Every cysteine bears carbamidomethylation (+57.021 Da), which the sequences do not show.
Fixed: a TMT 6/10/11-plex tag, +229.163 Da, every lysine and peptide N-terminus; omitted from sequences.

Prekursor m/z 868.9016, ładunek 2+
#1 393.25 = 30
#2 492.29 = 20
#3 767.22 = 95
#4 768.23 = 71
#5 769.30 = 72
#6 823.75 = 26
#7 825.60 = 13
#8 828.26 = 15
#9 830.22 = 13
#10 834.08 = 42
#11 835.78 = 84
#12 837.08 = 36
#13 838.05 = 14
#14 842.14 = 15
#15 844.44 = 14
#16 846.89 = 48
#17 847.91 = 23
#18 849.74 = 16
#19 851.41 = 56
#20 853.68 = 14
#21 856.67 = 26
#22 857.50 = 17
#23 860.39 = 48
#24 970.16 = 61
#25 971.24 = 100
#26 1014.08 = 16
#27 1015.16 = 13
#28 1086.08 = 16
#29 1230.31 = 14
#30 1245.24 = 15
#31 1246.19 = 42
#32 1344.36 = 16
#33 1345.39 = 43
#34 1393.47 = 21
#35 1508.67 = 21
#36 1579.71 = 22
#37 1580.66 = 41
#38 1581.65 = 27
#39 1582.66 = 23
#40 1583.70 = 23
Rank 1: YVCDCSGTGYLGR
Match confidence: 0.90
Mods: only the fixed ones | Chemical formula: C70[13C]4H114N19[15N]O24S2 | Monoisotopic mass: 1735.7861 Da | Intensity explained: 18% | Bond coverage: 3 of 12 | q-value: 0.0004 | From protein: Neurexin-1 (NRXN1, Q9ULB1) | Protein positions: 698-710 | Taxon: Homo sapiens | Measured neutral mass: 1735.789 Da | Stretches of unproven order: C3-D4, C5-R13
Ions assigned: y9 = 970.16, y11 = 1245.24, y12 = 1344.36, b1 = 393.25, b2 = 492.29, b4 = 767.22

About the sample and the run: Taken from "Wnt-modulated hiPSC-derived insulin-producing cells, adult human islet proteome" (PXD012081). The material is from Homo sapiens. Experimental condition: run type: fraction series; material: hiPSC-derived pancreatic endocrine cells and adult pancreatic islets (mixed in TMT pool); extract: basic pH reversed-phase peptide fraction. Digestion protease: trypsin. Fragmentation was carried out by CID, with Orbitrap Fusion as the instrument. Fragment tolerance: 0.5 m/z.